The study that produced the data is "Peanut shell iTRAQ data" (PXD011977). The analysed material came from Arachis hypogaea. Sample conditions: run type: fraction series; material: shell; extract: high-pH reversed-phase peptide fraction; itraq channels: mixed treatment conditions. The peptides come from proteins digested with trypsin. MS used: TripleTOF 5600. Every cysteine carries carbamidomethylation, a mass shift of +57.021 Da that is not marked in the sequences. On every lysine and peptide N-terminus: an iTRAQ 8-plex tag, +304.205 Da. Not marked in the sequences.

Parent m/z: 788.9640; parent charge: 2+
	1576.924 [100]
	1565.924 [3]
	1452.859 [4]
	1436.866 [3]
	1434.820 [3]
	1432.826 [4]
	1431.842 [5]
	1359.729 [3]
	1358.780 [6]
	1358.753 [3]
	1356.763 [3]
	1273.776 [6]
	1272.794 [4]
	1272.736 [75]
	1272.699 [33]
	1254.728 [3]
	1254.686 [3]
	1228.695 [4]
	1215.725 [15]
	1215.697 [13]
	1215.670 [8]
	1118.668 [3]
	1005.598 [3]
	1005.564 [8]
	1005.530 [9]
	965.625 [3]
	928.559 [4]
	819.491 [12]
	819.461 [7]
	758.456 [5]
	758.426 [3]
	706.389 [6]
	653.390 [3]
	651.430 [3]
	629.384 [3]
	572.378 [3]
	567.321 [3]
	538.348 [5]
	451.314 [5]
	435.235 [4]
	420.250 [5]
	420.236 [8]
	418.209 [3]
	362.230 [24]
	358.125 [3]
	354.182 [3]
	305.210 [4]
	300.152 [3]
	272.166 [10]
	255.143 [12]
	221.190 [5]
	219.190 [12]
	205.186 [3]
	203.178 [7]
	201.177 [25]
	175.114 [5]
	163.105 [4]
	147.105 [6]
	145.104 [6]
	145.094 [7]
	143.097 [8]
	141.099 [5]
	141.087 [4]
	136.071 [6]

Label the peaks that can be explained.
272.166 (y2); 435.235 (y3); 706.389 (y6); 819.461 (y7); 1005.530 (y9); 1215.670 (y11); 362.230 (b1); 572.378 (b3); 629.384 (b4); 758.426 (b5); 928.559 (b7); 255.143 (y2-NH3); 418.209 (y3-NH3); 305.210 (whole tag)

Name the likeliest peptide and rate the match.
GPLGELGLTYPR - high, 99%

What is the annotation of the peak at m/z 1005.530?
The ion at m/z 1005.530 is y9, corresponding to the last 9 residues (GELGLTYPR), charge 1+.

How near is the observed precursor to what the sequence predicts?
From the calculated m/z, 788.9536, an error of +13.1 ppm follows.

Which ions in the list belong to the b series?
b1, b3, b4, b5 and b7.

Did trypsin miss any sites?
None were missed.